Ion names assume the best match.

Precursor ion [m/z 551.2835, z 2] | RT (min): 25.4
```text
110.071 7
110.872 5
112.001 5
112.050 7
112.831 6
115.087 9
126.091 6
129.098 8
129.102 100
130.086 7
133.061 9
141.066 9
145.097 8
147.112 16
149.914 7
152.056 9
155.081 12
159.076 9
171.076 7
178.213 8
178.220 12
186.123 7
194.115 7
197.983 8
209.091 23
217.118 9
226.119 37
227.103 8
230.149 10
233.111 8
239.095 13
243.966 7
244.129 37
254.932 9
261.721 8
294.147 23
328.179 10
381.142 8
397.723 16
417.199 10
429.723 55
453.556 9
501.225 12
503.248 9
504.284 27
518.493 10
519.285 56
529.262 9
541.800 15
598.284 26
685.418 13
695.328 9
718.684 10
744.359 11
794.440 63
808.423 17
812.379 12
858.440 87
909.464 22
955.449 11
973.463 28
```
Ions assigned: 147.112 y_1 +K; 294.147 y_2 +M(ox); 504.284 y_4 +PI; 858.440 y_7 +PQE; 429.723 y_7 2+; 973.463 y_8 +D; 244.129 b_2 +KD; 598.284 b_5 +PQE; 695.328 b_6 +P; 808.423 b_7 +I; 955.449 b_8 +M(ox); 129.102 y_1-H2O; 130.086 y_1-NH3; 230.149 y_2-CH4SO; 744.359 y_6-NH3; 794.440 y_7-CH4SO; 397.723 y_7-CH4SO 2+; 909.464 y_8-CH4SO; 226.119 b_2-H2O; 227.103 b_2-NH3; 519.285 p-CH4SO 2+
Best hit: KDPQEPIM(ox)K
Est. probability: 0.99
Mods: oxidation on M8
Matched intensity: 65%
Backbone bonds with an ion: 6 of 8
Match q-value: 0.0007
Organism: Homo sapiens
Measured neutral mass: 1100.552 Da

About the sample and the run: The sample under study is from Homo sapiens. Conditions of this sample: extract: HLA-I bound peptides (immunoprecipitation). These are peptides measured without any protease digest. Setup: Orbitrap Fusion Lumos, HCD.